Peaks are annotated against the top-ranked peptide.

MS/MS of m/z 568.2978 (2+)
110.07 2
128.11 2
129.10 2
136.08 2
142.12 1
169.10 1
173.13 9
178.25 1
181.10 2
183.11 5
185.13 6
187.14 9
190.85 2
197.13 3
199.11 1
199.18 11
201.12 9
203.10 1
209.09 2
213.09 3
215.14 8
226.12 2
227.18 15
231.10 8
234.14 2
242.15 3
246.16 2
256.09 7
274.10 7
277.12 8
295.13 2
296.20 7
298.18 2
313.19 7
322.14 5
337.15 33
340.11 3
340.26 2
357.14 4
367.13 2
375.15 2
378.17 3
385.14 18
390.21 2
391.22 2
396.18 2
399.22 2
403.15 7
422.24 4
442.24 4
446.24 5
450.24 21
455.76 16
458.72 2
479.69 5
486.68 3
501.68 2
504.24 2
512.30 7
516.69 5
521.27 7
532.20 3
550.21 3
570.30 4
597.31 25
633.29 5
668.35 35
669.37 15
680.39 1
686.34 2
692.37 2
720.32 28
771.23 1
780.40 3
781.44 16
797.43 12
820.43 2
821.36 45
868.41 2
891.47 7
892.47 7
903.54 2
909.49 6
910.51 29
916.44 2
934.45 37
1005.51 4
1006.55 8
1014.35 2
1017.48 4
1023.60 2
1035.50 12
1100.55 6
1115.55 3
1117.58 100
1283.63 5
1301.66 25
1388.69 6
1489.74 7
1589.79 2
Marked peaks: 185.13 y1, 313.19 y2, 450.24 y3, 597.31 y4, 668.35 y5, 781.44 y6, 391.22 y6(2+), 909.49 y7, 1006.55 y8, 892.47 y7-17, 209.09 b2-18, 337.15 b3-18, 521.27 b5-18, 934.45 b8-17, 199.11 a2, 110.07 imm H
Candidates, best first:
- EPQLAFHQR[Label:13C(6)15N(4)], probability 99%
Mods: a heavy SILAC label on R9
Elemental formula: C44[13C]6H76N12[15N]4O14
Matched intensity: 27%
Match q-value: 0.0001
Protein: 26S proteasome non-ATPase regulatory subunit 3 (PSMD3, O43242)
Protein's organism: Homo sapiens
Measured neutral mass: 1134.581 Da
Order not shown by the fragments: none

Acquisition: Source organism: Homo sapiens. Jurkat-PD-1-OST cells mixed with SILAC heavy (Lys8/Arg10) Raji cells plus SEE, lysed in n-dodecyl-β-maltoside, Strep-Tactin affinity purification, trypsin digestion; Orbitrap Fusion Lumos HCD data-dependent acquisition. Sample conditions: strain: Jurkat T cells with heavy-labelled Raji B cells; material: PD-1-OST affinity-purified complexes from cell lysate; extract: Strep-Tactin affinity purification. The protein sample was treated with trypsin for digestion. Spectra from Orbitrap Fusion Lumos. Fragments with a clear isotope pattern were recalculated as singly charged ions.